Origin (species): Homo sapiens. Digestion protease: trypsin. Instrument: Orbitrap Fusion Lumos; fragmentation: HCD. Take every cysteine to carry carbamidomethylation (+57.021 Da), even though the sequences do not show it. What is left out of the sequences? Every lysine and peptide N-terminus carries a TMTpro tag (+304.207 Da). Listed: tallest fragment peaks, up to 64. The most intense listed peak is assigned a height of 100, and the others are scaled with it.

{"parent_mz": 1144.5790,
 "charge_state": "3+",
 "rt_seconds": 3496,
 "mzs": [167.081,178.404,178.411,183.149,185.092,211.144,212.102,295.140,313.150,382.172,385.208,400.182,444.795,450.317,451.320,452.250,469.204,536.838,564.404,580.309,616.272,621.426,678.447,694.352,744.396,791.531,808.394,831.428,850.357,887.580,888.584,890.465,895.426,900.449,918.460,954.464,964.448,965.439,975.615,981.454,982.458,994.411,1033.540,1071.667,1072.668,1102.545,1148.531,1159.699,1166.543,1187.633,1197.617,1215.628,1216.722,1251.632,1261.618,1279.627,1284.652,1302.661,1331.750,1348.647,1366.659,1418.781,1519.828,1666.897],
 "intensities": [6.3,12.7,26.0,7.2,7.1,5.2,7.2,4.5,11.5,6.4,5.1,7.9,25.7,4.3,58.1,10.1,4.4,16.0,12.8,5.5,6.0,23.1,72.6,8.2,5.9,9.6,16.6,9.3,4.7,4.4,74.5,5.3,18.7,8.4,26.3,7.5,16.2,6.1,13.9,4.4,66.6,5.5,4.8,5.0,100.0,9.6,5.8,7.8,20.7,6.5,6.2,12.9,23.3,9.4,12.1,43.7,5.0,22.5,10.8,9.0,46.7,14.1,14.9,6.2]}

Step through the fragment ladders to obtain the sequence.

Since the precursor at m/z 1144.5790 has charge 3+, its neutral mass is 3430.715 Da.

y fragments, read from the C-terminus, starting with one water and one proton (19.018):
y1 451.320: +432.302 = K(+304.21)
y2 564.404: +113.084 = L/I
y3 621.426: +57.022 = G
y4 678.447: +57.021 = G
y5 791.531: +113.084 = L/I
y6 888.584: +97.053 = P
y7 975.615: +87.031 = S
y8 1072.668: +97.053 = P
y9 1159.699: +87.031 = S
y10 1216.722: +57.023 = G
y11 1331.750: +115.028 = D
y12 1418.781: +87.031 = S
y13 1519.828: +101.047 = T
y14 1666.897: +147.069 = F
From the end of the y ladder to the whole peptide (MH+): 1764.83 = a gap (residues unknown)

The b ions, taken from the N-terminus, build up from a proton (1.007):
b1 452.250: +451.243 = M(+15.99) with the terminal +304.21
b2 580.309: +128.059 = Q
b3 694.352: +114.043 = N
b4 808.394: +114.042 = N
b5 895.426: +87.032 = S
b6 982.458: +87.032 = S
b8 1166.543: +184.085 = a gap (could be P + S, in either order)
b9 1279.627: +113.084 = L/I
b10 1366.659: +87.032 = S

b 1366.659 plus y 1666.897 differs from the neutral mass plus two protons by 399.17 = a gap (residues unknown)

These singly charged ions give only part of the sequence: M[Oxidation]QNNSS<184.085>LS<399.17>FTSDGSPSPLGGLK. Any L could be I.

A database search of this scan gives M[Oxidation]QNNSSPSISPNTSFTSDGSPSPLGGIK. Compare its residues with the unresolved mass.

PS weighs 184.085, for the gap of 184.085.
PNTS weighs 399.175, for the gap of 399.17.
Calculated mass 3430.717 Da; observed 3430.715 Da.

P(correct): 99%
Fragment assignments:
167.081,internal-SP-H2O
183.149,internal-PL-CO
185.092,internal-SP
211.144,internal-PL
212.102,internal-PN
295.140,internal-PNT-H2O
313.150,internal-PNT
385.208,internal-SPSI
400.182,internal-SPNT
444.795,y_6^2
451.320,y_1
452.250,b_1
536.838,y_8^2
564.404,y_2
580.309,b_2
621.426,y_3
678.447,y_4
694.352,b_3
744.396,b_4-CH4SO
791.531,y_5
808.394,b_4
831.428,b_5-CH4SO
888.584,y_6
895.426,b_5
918.460,b_6-CH4SO
954.464,a_6
964.448,b_6-H2O
965.439,b_6-NH3
975.615,y_7
982.458,b_6
1033.540,y_18^2
1072.668,y_8
1102.545,b_8-CH4SO
1148.531,b_8-H2O
1159.699,y_9
1166.543,b_8
1215.628,b_9-CH4SO
1216.722,y_10
1251.632,a_9
1261.618,b_9-H2O
1279.627,b_9
1302.661,b_10-CH4SO
1331.750,y_11
1348.647,b_10-H2O
1366.659,b_10
1418.781,y_12
1519.828,y_13
1666.897,y_14